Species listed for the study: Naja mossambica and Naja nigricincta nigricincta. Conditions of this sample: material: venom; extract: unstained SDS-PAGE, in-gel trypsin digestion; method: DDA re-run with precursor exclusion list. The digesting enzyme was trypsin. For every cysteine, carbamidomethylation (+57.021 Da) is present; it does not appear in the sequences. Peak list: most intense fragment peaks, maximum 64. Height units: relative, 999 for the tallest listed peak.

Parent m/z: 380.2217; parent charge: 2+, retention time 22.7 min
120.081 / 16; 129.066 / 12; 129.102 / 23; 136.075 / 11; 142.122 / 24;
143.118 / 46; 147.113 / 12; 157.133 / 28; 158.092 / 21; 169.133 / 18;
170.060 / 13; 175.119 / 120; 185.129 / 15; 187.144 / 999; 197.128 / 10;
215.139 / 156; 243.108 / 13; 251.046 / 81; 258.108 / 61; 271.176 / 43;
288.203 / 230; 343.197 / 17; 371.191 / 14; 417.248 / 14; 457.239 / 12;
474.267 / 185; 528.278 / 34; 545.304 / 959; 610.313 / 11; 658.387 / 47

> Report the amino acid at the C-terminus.
R, that is, arginine.

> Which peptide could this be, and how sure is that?
TLAGEIR (prob. 99%)

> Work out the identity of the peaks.
129.066 internal AG, 157.133 internal LA-CO, 158.092 y(1)-NH3, 175.119 y(1), 185.129 internal LA, 187.144 a(2), 197.128 b(2)-H2O, 215.139 b(2), 258.108 internal AGE, 271.176 y(2)-NH3, 288.203 y(2), 343.197 b(4), 371.191 internal LAGE, 417.248 y(3), 457.239 y(4)-NH3, 474.267 y(4), 528.278 y(5)-NH3, 545.304 y(5), 658.387 y(6)

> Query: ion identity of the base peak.
m/z: 187.144 | Ion: a(2) | Description: the first 2 residues (TL), charge 1+, minus CO

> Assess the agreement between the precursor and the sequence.
The calculated m/z equals 380.2216; accordingly, the error equals +0.3 ppm.